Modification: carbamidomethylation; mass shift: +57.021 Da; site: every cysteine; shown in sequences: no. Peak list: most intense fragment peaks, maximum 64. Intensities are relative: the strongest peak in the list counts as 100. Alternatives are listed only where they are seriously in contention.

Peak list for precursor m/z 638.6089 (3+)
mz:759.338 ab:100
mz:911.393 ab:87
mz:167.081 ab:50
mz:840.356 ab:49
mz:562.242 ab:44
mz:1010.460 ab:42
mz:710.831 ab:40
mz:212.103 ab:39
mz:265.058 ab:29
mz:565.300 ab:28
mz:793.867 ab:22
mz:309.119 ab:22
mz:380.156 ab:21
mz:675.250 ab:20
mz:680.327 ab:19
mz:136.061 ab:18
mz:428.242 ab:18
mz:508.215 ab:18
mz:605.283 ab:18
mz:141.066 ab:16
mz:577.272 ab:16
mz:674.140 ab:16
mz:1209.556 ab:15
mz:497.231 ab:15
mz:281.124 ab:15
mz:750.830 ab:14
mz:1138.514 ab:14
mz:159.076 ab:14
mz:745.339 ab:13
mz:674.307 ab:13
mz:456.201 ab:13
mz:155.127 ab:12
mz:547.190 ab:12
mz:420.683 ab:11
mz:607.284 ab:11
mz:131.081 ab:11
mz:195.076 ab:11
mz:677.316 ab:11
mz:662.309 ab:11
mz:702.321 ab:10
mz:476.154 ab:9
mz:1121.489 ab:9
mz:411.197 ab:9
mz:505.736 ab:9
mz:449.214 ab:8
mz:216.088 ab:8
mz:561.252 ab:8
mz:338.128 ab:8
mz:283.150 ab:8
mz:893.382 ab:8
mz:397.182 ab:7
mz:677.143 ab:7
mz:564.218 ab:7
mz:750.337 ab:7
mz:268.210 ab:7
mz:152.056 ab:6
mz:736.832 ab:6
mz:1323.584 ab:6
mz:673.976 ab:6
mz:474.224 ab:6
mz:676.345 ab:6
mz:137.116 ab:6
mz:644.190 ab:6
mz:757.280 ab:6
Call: ASAPS(ph)PNAQVACDHCLK(+8) - high
Modifications: phosphorylation on S5 and a heavy SILAC label on K17 | Molecular formula: C68[13C]6H121N22[15N]2O29PS2 | Monoisotopic mass: 1912.8052 Da | Error: -0.2 ppm | Bond coverage: 14 of 16 | From protein: E3 ubiquitin/ISG15 ligase TRIM25 (TRIM25, Q14258) | Protein's organism: Homo sapiens
Identified fragments: 911.393 [y7], 840.356 [y6], 562.242 [y14^3], 1010.460 [y8], 710.831 [y12^2], 212.103 [b3-H2O], 265.058 [int(PS(ph))], 565.300 [y4], 793.867 [y14-H3PO4^2], 675.250 [int(PS(ph)PNAQ)], 680.327 [y5], 428.242 [y3], 605.283 [y10^2], 141.066 [b2-H2O], 1209.556 [y10], 1138.514 [y9], 159.076 [b2], 745.339 [y13-H3PO4^2], 456.201 [y7^2], 155.127 [y1], 547.190 [int(PS(ph)PNA)], 420.683 [y6^2], 607.284 [b7-H3PO4], 131.081 [a2], 662.309 [y11^2], 702.321 [y12-NH3^2], 476.154 [b5-H2O], 1121.489 [y9-NH3], 411.197 [int(PNAQ)], 505.736 [y8^2], 561.252 [y9-NH3^2], 283.150 [y4^2], 893.382 [y7-H2O], 268.210 [y2], 137.116 [y1-H2O]

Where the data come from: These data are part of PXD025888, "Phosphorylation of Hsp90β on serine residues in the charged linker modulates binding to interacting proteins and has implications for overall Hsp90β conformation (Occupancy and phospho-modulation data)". The specimen is from Homo sapiens. Measurements were performed with Orbitrap Fusion as the instrument.